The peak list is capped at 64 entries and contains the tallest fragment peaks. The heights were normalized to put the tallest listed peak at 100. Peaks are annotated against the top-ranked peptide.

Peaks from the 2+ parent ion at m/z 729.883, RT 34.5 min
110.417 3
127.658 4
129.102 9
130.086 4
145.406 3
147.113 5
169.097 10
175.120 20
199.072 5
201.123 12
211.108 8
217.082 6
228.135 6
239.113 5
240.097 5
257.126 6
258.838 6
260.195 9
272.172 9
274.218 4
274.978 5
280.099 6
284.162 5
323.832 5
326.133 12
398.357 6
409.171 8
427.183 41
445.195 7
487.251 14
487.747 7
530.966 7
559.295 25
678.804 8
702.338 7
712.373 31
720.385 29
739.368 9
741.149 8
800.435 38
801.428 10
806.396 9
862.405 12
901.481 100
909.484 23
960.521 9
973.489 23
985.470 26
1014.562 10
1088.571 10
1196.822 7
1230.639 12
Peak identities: y1 +R = 175.120; y5 = 559.295; y8 +AGI = 800.435; y9 +T = 901.481; y10 +I = 1014.562; y12 +DT = 1230.639; b4 = 445.195; y7-NH3 = 712.373; b2-H2O = 211.108; b3-H2O = 326.133; b4-H2O = 427.183; a2 = 201.123; internal DT-H2O = 199.072; internal DT = 217.082; internal IN = 228.135
Likeliest peptide: EVDTITAGINAQAR [probable, 90%]
Mods: none | Formula: C60H103N19O23 | Calculated monoisotopic mass: 1457.7474 Da | Organism: Homo sapiens | Residues the ladder does not order: E1-V2, D3-T4, A7-I9, N10-A13

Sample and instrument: Organism of origin: Homo sapiens. Digestion protease: trypsin. The fragmentation method was HCD.